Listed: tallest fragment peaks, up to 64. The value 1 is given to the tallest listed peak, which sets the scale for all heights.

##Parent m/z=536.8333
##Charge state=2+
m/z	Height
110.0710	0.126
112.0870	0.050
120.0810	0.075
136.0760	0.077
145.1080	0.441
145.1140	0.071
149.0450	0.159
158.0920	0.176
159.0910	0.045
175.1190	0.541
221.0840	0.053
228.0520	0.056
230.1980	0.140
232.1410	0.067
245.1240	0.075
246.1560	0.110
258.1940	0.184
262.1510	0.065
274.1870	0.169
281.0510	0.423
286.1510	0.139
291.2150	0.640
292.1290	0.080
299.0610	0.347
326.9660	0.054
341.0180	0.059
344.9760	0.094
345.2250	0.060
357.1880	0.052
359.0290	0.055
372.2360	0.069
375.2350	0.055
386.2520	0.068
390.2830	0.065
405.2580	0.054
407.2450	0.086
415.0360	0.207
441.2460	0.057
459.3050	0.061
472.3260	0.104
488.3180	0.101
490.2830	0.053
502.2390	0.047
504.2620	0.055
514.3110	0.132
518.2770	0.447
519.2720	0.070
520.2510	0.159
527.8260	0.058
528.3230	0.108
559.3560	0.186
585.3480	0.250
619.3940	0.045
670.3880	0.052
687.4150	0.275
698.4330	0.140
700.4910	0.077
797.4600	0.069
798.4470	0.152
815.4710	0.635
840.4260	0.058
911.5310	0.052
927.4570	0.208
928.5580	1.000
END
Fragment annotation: 175.1190 y1 | 262.1510 y2 | 375.2350 y3 | 488.3180 y4 | 559.3560 y5 | 687.4150 y6 | 815.4710 y7 | 258.1940 b1 | 386.2520 b2 | 514.3110 b3 | 585.3480 b4 | 698.4330 b5 | 158.0920 y1-NH3 | 245.1240 y2-NH3 | 670.3880 y6-NH3 | 797.4600 y7-H2O | 798.4470 y7-NH3 | 230.1980 a1 | 527.8260 precursor-H2O++ | 528.3230 precursor-NH3++ | 441.2460 int(QQAL) | 112.0870 immonium R-NH3 | 145.1080 whole tag
Match: (itraq4)-LQQALLSR
Estimated probability: 0.99
Alternatives: none found
Formula: C44[13C]3H85N14[15N]O13 | Monoisotopic mass: 1071.6522 Da | Error: -0.2 ppm | Intensity explained: 40% | Backbone bonds with an ion: 7 of 7 | Taxon: Mus musculus | Measured neutral mass: 1071.652 Da

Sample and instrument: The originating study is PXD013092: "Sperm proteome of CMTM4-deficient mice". Sample species: Mus musculus. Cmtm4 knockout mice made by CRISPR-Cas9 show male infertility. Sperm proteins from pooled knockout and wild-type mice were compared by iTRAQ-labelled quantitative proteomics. Sample conditions: material: sperm; itraq mix: Cmtm4 knockout and wild type. The enzyme used for digestion was trypsin. Run on Q Exactive.